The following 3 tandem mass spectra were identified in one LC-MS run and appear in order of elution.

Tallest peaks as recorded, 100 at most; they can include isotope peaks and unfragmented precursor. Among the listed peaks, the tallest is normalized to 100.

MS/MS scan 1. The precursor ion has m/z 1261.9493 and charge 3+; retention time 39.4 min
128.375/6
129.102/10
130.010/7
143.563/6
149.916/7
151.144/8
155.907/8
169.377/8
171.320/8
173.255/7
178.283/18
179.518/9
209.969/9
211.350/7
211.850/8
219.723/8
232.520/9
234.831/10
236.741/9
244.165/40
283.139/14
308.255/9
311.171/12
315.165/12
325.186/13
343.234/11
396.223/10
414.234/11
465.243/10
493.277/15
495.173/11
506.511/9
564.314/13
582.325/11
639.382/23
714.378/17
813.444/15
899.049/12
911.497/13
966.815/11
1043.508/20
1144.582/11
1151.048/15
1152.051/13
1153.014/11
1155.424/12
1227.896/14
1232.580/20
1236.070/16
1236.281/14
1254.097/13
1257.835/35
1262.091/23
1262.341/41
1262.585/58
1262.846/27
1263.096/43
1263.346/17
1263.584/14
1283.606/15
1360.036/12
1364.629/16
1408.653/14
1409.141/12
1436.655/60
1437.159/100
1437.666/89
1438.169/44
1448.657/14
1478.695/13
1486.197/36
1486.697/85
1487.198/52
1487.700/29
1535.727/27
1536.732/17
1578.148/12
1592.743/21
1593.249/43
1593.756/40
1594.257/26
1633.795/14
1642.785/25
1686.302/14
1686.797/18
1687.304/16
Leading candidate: AALSASVNVVGSYTYTDAEYTTDTTYKGNTPAQVPK [90%]
Explained peaks: y2 = 244.165, y3 = 343.234, y6 = 639.382, y9 = 911.497, y21(2+) = 1151.048, y22(2+) = 1232.580, y24(2+) = 1364.629, y26(2+) = 1436.655, y27(2+) = 1486.197, y28(2+) = 1535.727, y29(2+) = 1592.743, b5 = 414.234, b8 = 714.378, b9 = 813.444, y1-H2O = 129.102, b4-H2O = 325.186, b5-H2O = 396.223, b7-H2O = 582.325, PAQVP internal = 493.277, y26(2+) isotope = 1437.159, y26(2+) 2nd isotope = 1437.666, y26(2+) 3rd isotope = 1438.169, y27(2+) isotope = 1486.697, y27(2+) 2nd isotope = 1487.198, y27(2+) 3rd isotope = 1487.700, y29(2+) isotope = 1593.249, y29(2+) 2nd isotope = 1593.756, y29(2+) 3rd isotope = 1594.257

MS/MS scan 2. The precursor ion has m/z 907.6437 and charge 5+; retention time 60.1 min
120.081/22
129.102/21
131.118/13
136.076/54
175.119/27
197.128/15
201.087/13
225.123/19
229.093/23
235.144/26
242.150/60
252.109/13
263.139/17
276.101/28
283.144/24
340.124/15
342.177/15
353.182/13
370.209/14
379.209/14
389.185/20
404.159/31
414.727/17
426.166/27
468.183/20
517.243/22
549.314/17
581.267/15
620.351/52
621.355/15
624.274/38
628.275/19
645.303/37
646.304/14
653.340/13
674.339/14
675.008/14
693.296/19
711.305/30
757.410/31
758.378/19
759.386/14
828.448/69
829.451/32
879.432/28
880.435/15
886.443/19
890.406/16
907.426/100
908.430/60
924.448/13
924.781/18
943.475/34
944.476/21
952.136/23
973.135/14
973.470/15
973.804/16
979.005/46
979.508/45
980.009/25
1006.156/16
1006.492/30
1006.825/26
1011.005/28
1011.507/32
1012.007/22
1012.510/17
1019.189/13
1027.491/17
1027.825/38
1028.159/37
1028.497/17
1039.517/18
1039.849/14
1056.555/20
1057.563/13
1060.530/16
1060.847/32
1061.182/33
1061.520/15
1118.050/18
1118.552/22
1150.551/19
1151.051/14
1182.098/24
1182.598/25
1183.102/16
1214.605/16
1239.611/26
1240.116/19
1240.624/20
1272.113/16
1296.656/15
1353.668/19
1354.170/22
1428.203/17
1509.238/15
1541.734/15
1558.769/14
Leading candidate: LQM(ox)QQLQQNNIVYFDLDKYDIRSDFAQM(ox)LDAHANFLR [99%]
Explained peaks: y1 = 175.119, y4 = 549.314, y5 = 620.351, y6 = 757.410, y6(2+) = 379.209, y7 = 828.448, y7(2+) = 414.727, y8 = 943.475, y9 = 1056.555, y17(2+) = 1011.005, y17(3+) = 674.339, y24(3+) = 973.135, y25(3+) = 1027.491, b2 = 242.150, b3 = 389.185, b4 = 517.243, b5 = 645.303, b7 = 886.443, y17-CH4SO(2+) = 979.005, b2-NH3 = 225.123, b5-NH3 = 628.275, NNI internal = 342.177, QQL internal = 370.209, QM(ox)Q internal = 404.159, YFD internal = 426.166, F immonium = 120.081, Y immonium = 136.076, y5 isotope = 621.355, b5 isotope = 646.304, y7 isotope = 829.451, y8 isotope = 944.476, y24(3+) isotope = 973.470, y24(3+) 2nd isotope = 973.804, y17-CH4SO(2+) isotope = 979.508, y17-CH4SO(2+) 2nd isotope = 980.009, y17(2+) isotope = 1011.507, y17(2+) 2nd isotope = 1012.007, y17(2+) 3rd isotope = 1012.510, y25(3+) isotope = 1027.825, y25(3+) 2nd isotope = 1028.159, y25(3+) 3rd isotope = 1028.497, y9 isotope = 1057.563

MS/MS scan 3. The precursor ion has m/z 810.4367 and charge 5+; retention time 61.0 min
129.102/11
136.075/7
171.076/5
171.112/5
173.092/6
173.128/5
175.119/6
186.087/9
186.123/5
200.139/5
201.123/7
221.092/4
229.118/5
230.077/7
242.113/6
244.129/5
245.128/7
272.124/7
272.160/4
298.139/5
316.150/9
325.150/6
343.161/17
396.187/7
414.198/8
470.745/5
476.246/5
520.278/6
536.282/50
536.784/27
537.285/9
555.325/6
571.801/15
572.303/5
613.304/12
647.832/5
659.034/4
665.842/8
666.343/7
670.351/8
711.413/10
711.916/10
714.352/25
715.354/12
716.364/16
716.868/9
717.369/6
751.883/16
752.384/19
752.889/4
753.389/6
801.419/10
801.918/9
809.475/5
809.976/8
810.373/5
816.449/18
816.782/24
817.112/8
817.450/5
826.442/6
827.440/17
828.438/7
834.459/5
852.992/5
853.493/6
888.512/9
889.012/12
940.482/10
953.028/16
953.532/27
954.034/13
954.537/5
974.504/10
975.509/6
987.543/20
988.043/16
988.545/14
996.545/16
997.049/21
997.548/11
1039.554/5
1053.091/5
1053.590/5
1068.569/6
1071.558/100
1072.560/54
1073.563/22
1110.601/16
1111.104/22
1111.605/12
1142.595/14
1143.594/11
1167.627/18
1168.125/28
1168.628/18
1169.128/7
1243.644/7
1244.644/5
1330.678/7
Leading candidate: ANAGKLDGVNVLLRPVSAESLDNLVATSTAPFITHETAR [99%]
Explained peaks: y1 = 175.119, y4 = 476.246, y5 = 613.304, y6 = 714.352, y7 = 827.440, y8 = 974.504, y9 = 1071.558, y9(2+) = 536.282, y10 = 1142.595, y10(2+) = 571.801, y11 = 1243.644, y12 = 1330.678, y12(2+) = 665.842, y13(2+) = 716.364, y14(2+) = 751.883, y15(2+) = 801.419, b2 = 186.087, b6 = 555.325, b7 = 670.351, b9 = 826.442, b10 = 940.482, b10(2+) = 470.745, b11 = 1039.554, b11(2+) = 520.278, b14(2+) = 711.413, b17(2+) = 852.992, b18(2+) = 888.512, b19(2+) = 953.028, b20(2+) = 996.545, b21(2+) = 1053.091, b22(2+) = 1110.601, b23(2+) = 1167.627, b24(3+) = 816.449, b20-H2O(2+) = 987.543, VA internal = 171.112, AT internal = 173.092, SL-CO internal = 173.128, GK internal = 186.123, SL internal = 201.123, LD internal = 229.118, DN internal = 230.077, PF internal = 245.128, DGV internal = 272.124, VAT internal = 272.160, SLD-H2O internal = 298.139, SLD internal = 316.150, LDN internal = 343.161, y9(2+) isotope = 536.784, y9(2+) 2nd isotope = 537.285, y10(2+) isotope = 572.303, y12(2+) isotope = 666.343, b14(2+) isotope = 711.916, y6 isotope = 715.354, y13(2+) isotope = 716.868, y13(2+) 2nd isotope = 717.369, y14(2+) isotope = 752.384, y14(2+) 2nd isotope = 752.889, y14(2+) 3rd isotope = 753.389, y15(2+) isotope = 801.918, b24(3+) isotope = 816.782, b24(3+) 2nd isotope = 817.112, b24(3+) 3rd isotope = 817.450, y7 isotope = 828.438, b17(2+) isotope = 853.493, b18(2+) isotope = 889.012, b19(2+) isotope = 953.532, b19(2+) 2nd isotope = 954.034, b19(2+) 3rd isotope = 954.537, y8 isotope = 975.509, b20-H2O(2+) isotope = 988.043, b20-H2O(2+) 2nd isotope = 988.545, b20(2+) isotope = 997.049, b20(2+) 2nd isotope = 997.548, b21(2+) isotope = 1053.590, y9 isotope = 1072.560, y9 2nd isotope = 1073.563, b22(2+) isotope = 1111.104, b22(2+) 2nd isotope = 1111.605, y10 isotope = 1143.594, b23(2+) isotope = 1168.125, b23(2+) 2nd isotope = 1168.628, b23(2+) 3rd isotope = 1169.128, y11 isotope = 1244.644

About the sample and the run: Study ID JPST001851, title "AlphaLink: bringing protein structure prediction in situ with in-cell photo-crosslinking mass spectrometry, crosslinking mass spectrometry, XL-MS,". The specimen is from Escherichia coli. Conditions of this sample: run type: fraction series; strain: K12; material: cells; treatment: photo-leucine labelling and in-cell UV crosslinking; dose: 0.75 mM photo-leucine; time: 22 h growth; medium: M9 minimal medium with 0.2% glucose; extract: membrane fraction, crosslinked peptides enriched by SCX and SEC; fraction: SCX20_SEC6. Enzyme: trypsin. Source instrument: Orbitrap Fusion Lumos.